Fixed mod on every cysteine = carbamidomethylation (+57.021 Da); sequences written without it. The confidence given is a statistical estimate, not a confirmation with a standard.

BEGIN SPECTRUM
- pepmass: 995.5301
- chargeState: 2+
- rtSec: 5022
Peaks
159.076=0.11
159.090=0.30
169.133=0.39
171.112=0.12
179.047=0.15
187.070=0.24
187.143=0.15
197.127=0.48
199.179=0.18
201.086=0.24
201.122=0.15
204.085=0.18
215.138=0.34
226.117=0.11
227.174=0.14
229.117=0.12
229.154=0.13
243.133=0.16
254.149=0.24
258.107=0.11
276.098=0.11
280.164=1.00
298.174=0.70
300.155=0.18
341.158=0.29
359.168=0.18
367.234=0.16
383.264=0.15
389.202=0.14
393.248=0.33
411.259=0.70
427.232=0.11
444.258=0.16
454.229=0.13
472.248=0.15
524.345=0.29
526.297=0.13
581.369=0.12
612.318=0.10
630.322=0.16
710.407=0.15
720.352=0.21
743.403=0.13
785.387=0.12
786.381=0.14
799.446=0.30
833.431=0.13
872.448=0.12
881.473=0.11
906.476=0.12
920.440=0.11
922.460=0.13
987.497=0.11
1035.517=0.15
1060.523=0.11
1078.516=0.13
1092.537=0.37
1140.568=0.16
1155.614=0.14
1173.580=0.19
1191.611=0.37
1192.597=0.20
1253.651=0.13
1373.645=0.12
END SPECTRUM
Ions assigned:
m/z 159.09: Imm-W
m/z 201.09: y2-H2O
m/z 254.15: int GVP
m/z 258.11: y3-H2O
m/z 280.16: int PVT-H2O
m/z 298.17: int PVT
m/z 300.16: int IGE
m/z 341.16: b3-H2O
m/z 359.17: b3
m/z 389.20: y4
m/z 411.26: int PVTL
m/z 444.26: a4
m/z 472.25: b4
m/z 524.35: int PVTLI
m/z 612.32: b6-H2O
m/z 630.32: b6
m/z 743.40: b7
m/z 799.45: y8
m/z 872.45: b8
m/z 1035.52: b9
m/z 1092.54: b10
m/z 1173.58: b11-H2O
m/z 1191.61: b11
Top candidate: WTAISALEYGVPVTLIGEA
Match confidence: 99%
Mods: none | Formula: C93H144N20O28 | Mass error: -0.1 ppm | Matched intensity: 50% | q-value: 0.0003 | Protein's organism: Homo sapiens | Precursor neutral mass: 1989.046 Da | Termini: one end was not made by the enzyme | Stretches of unproven order: W1-A3, S5-A6, P12-L15, I16-A19

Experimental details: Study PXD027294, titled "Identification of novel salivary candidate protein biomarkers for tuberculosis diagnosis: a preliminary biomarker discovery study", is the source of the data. The sample was taken from Homo sapiens. The sample: material: saliva. The peptides result from digestion with trypsin. The mass spectrometer used was Q Exactive, with HCD as the fragmentation method.